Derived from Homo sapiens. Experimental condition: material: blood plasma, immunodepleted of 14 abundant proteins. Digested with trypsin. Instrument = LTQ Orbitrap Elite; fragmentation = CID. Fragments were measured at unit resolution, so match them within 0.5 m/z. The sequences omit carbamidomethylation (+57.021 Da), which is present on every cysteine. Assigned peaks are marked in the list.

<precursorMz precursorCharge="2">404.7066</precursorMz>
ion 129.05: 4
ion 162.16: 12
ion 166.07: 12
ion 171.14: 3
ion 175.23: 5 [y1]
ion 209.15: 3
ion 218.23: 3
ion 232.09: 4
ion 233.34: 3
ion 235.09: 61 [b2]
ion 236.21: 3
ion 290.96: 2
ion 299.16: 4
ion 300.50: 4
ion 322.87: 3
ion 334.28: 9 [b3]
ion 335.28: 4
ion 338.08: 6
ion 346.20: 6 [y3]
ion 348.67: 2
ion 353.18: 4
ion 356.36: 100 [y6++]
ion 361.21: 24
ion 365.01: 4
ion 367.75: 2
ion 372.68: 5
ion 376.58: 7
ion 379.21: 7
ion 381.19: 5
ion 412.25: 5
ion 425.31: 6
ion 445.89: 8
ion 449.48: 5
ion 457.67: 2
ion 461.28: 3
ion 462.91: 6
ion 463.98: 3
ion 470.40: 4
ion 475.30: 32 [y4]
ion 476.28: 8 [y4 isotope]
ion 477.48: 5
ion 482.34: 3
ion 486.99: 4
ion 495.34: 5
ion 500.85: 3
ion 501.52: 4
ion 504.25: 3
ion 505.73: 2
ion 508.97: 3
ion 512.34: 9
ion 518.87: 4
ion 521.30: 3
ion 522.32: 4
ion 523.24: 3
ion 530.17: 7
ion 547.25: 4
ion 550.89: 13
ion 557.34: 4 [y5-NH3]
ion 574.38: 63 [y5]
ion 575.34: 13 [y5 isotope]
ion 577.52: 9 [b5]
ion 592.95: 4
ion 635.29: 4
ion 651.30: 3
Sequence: PHVENGR
Reliability: firm
Mods: none
Chemical formula: C33H53N13O11
Calculated mass: 807.3987 Da
Backbone bonds with an ion: 6 of 6
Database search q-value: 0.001
Protein match: Coagulation factor XIII B chain (F13B, P05160)
Position in protein: 28-34
Peptide ends: one end was not made by the enzyme
Order not shown by the fragments: none